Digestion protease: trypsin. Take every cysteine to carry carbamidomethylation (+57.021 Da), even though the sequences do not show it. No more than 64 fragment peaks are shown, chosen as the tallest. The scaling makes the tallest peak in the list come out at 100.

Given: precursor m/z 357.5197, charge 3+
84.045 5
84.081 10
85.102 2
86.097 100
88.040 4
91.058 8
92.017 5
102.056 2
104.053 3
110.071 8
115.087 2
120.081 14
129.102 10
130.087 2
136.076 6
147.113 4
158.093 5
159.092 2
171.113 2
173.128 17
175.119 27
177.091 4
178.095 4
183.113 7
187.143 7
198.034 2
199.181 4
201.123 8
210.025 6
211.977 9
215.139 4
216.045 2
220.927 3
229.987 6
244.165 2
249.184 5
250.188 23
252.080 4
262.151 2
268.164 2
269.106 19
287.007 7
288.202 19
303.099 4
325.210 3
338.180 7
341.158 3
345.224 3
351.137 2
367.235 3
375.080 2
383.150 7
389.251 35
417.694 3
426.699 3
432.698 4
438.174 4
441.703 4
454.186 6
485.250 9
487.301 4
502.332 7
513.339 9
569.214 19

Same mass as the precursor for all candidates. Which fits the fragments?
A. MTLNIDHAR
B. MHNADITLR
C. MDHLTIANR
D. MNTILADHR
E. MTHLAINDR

MHNADITLR, option B.

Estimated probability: 99%
Peak annotations: {"86.097": "imm(L/I)", "88.040": "imm(D)", "104.053": "imm(M)", "110.071": "imm(H)", "158.093": "y1-NH3", "175.119": "y1", "187.143": "internal-IT-CO", "215.139": "internal-IT", "269.106": "b2", "288.202": "y2", "383.150": "b3", "389.251": "y3", "438.174": "internal-HNAD", "454.186": "b4", "502.332": "y4", "569.214": "b5"}